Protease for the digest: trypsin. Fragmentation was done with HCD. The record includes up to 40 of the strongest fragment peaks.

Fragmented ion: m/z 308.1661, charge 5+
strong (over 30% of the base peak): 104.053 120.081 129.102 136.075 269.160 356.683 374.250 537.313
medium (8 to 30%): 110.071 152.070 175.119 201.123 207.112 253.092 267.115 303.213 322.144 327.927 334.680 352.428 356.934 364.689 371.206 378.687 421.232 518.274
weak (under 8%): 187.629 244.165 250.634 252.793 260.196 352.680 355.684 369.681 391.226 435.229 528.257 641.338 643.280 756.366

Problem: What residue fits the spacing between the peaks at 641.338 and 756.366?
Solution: Delta = 115.028; match: aspartate (D) (residue mass 115.027).

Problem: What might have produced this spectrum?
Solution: LDHKFDLMYAKR (99%)

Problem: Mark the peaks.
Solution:
y1: 175.119
y2: 303.213
y3: 374.250
y3^2: 187.629
y4: 537.313
y4^2: 269.160
y5^2: 334.680
y6^2: 391.226
b5: 641.338
b6: 756.366
b6^2: 378.687
b6^3: 252.793
b7^2: 435.229
b6-H2O^2: 369.681
a2: 201.123
internal DH: 253.092
internal DHKF: 528.257
immonium M: 104.053
immonium H: 110.071
immonium F: 120.081
immonium Y: 136.075

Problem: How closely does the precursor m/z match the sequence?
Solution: Calculation gives m/z 308.1657, hence an error of +1.5 ppm.

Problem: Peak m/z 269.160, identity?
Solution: Peak m/z 269.160 -> y4^2: the last 4 residues (YAKR), charge 2+.